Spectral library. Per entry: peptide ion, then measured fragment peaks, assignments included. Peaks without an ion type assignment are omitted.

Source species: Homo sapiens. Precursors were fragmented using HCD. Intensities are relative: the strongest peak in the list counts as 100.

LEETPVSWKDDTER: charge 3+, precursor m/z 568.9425
1232.592  18 (y10); 1036.471  36 (y8); 949.442  15 (y7); 796.370  24 (y13^2+); 787.360  18 (y13-18^2+); 763.364  20 (y6); 732.348  33 (y12^2+ isotope); 731.847  32 (y12^2+); 723.343  23 (y12-18^2+ isotope); 722.841  20 (y12-18^2+)
667.324  31 (y11^2+); 635.266  16 (y5); 616.801  100 (y10^2+); 518.740  18 (y8^2+); 243.135  38 (b2); 215.140  65 (a2); 197.130  13 (internal PV); 175.120  21 (y1); 169.134  14 (internal PV-28)
Confidence: 99%

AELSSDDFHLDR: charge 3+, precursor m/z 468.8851
1091.472  22 (y9); 1004.441  25 (y8); 917.403  19 (y7); 802.382  14 (y6); 687.356  22 (y5); 602.780  15 (y10^2+); 546.240  62 (y9^2+); 540.289  39 (y4); 537.234  10 (y9-18^2+); 502.726  38 (y8^2+)
493.718  9 (y8-18^2+); 459.210  16 (y7^2+); 405.122  8 (internal SSDD); 403.228  31 (y3); 401.696  16 (y6^2+); 344.181  15 (y5^2+); 318.093  8 (internal SDD); 290.145  15 (y2); 270.648  11 (y4^2+); 201.123  11 (internal LS)
201.087  72 (b2); 175.119  30 (y1); 175.071  8 (internal SS); 173.128  19 (internal LS-28); 173.092  100 (a2); 157.061  4 (internal SS-18); 147.076  11 (internal SS-28); 120.081  9 (Imm-F); 110.072  14 (Imm-H); 102.055  37 (Imm-E)
Confidence: 99%

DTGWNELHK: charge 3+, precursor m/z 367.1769
640.342  89 (y5); 623.315  26 (y5-17); 526.300  25 (y4); 508.287  15 (y4-18); 494.236  10 (internal NELH); 442.225  33 (y7^2+); 413.714  17 (y6^2+); 405.201  20 (y6-17^2+); 397.255  22 (y3); 284.171  49 (y2)
266.161  24 (y2-18); 251.150  15 (internal LH); 244.109  43 (internal GW); 217.082  26 (b2); 216.113  84 (internal GW-28); 199.071  15 (b2-18); 189.087  100 (a2); 159.092  69 (Imm-W); 147.113  39 (y1); 130.086  18 (y1-17)
129.102  12 (y1-18); 110.072  51 (Imm-H); 102.055  18 (Imm-E); 88.040  84 (a1); 86.097  32 (Imm-L/I); 84.081  26 (Imm-K-17); 84.045  20 (Imm-E-18)
Confidence: 99%

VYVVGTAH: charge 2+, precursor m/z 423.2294
746.387  16 (y7); 583.319  56 (y6); 484.252  48 (y5); 466.243  9 (y5-18); 385.183  43 (y4); 367.171  4 (y4-18); 362.208  9 (b3); 357.213  3 (internal VVGT); 328.161  8 (y3); 263.139  62 (b2)
235.144  100 (a2); 227.114  27 (y2); 199.145  3 (internal VV); 171.149  11 (internal VV-28); 156.077  59 (y1); 136.076  84 (Imm-Y); 110.072  15 (Imm-H)
Confidence: 99%

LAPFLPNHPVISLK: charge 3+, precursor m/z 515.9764
1004.586  70 (y9); 793.493  16 (y7); 681.389  9 (y12^2+); 656.432  63 (y6); 632.871  24 (y11^2+); 559.337  36 (y10^2+); 502.798  82 (y9^2+); 494.283  26 (b9^2+); 460.312  9 (y4); 454.603  39 (y12^3+)
358.211  32 (internal PFL); 349.162  17 (internal PNH); 347.227  18 (y3); 328.720  19 (y6^2+); 310.212  22 (internal PVI); 245.128  100 (internal PF); 217.134  72 (internal PF-28); 213.159  24 (internal VI); 197.129  40 (internal PV); 185.165  81 (internal VI-28)
185.129  30 (b2); 169.134  41 (internal PV-28); 157.134  51 (a2); 147.113  29 (y1); 130.087  18 (y1-17); 129.103  23 (y1-18); 120.081  29 (Imm-F); 110.072  39 (Imm-H)
Confidence: 99%